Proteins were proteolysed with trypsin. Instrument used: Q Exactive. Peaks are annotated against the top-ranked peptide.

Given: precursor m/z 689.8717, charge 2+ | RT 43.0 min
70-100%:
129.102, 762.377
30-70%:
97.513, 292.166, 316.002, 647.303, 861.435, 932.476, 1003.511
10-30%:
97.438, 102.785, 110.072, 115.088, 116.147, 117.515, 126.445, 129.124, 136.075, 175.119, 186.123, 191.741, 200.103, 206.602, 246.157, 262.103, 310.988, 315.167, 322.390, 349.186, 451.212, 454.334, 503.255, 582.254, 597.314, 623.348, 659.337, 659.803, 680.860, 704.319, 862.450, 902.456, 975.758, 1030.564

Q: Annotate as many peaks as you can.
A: 136.075 imm. Y, 186.123 b2, 262.103 y2, 315.167 int KAD, 349.186 b3, 597.314 y11++, 623.348 b12++, 647.303 y6, 680.860 precursor-H2O++, 902.456 y9, 1030.564 y10

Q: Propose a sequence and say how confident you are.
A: GKYKAALKADAQD
ID confidence: very likely, 95%
Close rivals: none found
Probable second peptide in the scan: TTTAAAVASTGPSSR, charge 2, m/z 689.35; its peaks: 175.119 y1, 503.255 y5, 762.377 y8, 932.476 y10, 1003.511 y11